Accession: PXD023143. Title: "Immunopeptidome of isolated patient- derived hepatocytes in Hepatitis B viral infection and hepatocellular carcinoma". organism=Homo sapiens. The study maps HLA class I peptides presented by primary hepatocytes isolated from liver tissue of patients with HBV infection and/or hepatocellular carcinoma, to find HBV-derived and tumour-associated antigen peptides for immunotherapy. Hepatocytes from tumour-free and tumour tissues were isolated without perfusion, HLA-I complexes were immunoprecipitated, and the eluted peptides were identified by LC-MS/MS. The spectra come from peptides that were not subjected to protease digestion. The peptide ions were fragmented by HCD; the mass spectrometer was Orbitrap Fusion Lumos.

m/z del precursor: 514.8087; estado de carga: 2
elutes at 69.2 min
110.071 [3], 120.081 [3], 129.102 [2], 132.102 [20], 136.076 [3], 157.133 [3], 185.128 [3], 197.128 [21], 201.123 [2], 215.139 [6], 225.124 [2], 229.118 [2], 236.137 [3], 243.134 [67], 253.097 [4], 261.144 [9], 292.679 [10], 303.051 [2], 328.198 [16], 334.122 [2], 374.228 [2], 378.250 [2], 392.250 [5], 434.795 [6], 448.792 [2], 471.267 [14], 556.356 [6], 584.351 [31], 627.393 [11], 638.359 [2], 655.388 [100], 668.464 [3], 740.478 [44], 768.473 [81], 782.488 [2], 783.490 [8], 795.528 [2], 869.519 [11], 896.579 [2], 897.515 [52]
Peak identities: y1 at 132.102; internal LA-28 at 157.133; internal LA at 185.128; b4^2 at 236.137; y2-18 at 243.134; y2 at 261.144; b5^2 at 292.679; b6^2 at 328.198; y3 at 374.228; b4 at 471.267; a5 at 556.356; b5 at 584.351; a6 at 627.393; b6-17 at 638.359; b6 at 655.388; a7 at 740.478; b7 at 768.473; a8 at 869.519; b8 at 897.515
Best match: RSVQLAIEI, 99%
PTMs: none
Formula: C45H81N13O14
Matched intensity: 85%
Bonds covered: 5 of 8
Protein match: Major vault protein (MVP, Q14764)
Position in protein: 656-664
Taxon: Homo sapiens
Order not shown by the fragments: R1-Q4